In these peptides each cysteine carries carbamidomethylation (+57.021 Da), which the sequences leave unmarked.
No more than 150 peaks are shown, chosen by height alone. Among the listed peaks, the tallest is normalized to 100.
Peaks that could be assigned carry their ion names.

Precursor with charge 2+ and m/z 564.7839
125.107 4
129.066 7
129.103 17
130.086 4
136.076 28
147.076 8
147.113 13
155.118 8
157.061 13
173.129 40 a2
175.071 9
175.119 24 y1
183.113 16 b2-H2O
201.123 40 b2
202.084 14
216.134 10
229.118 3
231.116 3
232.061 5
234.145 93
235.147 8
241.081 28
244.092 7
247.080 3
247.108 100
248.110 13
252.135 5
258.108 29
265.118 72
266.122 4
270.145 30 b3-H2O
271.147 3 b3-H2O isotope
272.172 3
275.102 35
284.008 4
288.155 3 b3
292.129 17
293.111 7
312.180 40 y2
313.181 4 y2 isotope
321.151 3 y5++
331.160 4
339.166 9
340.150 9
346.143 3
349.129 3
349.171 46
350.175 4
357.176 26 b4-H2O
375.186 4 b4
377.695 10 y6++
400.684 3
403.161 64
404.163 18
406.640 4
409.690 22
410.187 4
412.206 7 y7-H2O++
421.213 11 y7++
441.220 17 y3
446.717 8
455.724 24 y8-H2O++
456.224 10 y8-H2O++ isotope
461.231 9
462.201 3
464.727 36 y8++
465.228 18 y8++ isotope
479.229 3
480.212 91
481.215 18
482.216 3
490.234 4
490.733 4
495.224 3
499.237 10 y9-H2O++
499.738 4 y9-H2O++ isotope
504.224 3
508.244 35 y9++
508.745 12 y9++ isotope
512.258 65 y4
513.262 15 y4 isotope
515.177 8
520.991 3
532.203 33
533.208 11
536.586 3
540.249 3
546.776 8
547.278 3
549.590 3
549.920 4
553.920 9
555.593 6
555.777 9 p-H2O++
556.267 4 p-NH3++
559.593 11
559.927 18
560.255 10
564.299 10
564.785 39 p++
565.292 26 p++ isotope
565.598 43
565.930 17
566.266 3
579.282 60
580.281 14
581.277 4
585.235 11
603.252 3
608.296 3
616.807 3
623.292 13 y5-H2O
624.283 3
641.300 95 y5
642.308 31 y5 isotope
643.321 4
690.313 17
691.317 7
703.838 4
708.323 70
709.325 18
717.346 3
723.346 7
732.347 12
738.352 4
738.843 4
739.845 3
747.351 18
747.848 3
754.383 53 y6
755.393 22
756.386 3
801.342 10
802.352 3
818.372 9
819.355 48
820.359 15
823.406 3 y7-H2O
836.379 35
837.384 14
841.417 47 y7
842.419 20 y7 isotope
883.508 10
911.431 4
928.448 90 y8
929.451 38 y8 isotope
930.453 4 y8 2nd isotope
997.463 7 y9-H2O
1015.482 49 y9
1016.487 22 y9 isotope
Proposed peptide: LSSSLEAEHR
Estimated confidence: 99%
Modifications: none | Mass error: -3.4 ppm | Intensity explained: 40% | Backbone bonds with an ion: 9 of 9 | Organism: Homo sapiens | Observed mass: 1127.553 Da

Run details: The sample was sourced from Homo sapiens. Fragmentation | HCD.